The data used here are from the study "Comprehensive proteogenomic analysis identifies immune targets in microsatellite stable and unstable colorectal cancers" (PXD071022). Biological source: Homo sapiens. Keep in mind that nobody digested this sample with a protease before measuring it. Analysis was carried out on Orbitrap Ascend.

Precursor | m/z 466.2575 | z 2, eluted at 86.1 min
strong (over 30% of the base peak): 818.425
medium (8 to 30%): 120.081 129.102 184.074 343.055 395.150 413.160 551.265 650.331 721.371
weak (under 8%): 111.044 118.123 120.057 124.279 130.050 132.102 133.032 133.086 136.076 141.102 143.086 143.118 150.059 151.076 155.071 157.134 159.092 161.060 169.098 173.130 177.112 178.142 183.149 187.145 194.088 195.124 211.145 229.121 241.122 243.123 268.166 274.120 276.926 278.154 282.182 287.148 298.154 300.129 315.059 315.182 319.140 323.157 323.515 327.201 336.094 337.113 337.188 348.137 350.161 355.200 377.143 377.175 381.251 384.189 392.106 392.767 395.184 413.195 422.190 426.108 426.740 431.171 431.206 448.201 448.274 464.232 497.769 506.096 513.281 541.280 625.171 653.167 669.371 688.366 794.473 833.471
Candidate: LPAVSWKM (prob. 99%)
Molecular formula: C44H70N10O10S | Calculated mass: 930.4997 Da | Precursor mass error: +0.8 ppm | Explained intensity: 41% | Species: Homo sapiens | Stretches of unproven order: none
Fragment ions:
| m/z | ion |
|---|---|
| 150.059 | y1 |
| 159.092 | W immonium |
| 183.149 | a2 |
| 211.145 | b2 |
| 268.166 | int. PAV |
| 278.154 | y2 |
| 282.182 | b3 |
| 355.200 | int. PAVS |
| 381.251 | b4 |
| 464.232 | y3 |
| 541.280 | int. PAVSW |
| 551.265 | y4 |
| 650.331 | y5 |
| 669.371 | int. PAVSWK |
| 721.371 | y6 |
| 818.425 | y7 |